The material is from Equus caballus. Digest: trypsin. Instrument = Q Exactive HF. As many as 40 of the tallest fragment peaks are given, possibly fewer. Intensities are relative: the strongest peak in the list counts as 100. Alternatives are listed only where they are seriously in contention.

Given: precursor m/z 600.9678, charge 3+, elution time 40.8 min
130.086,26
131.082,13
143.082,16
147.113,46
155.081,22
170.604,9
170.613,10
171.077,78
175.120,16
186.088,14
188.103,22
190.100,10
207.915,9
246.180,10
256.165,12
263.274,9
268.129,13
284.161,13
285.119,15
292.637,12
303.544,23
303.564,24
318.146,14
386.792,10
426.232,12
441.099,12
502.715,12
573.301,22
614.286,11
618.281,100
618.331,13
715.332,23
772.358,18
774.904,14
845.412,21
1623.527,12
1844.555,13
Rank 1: GPP(ox)GPVGPP(ox)GLAGPP(ox)GESGR 0.30
Measured neutral mass: 1799.882 Da
Ion assignments:
mz,ion
175.12,y1
618.28,y6
715.33,y7
772.36,y8
155.08,b2
268.13,b3
845.41,b10
284.16,int(P(ox)GL)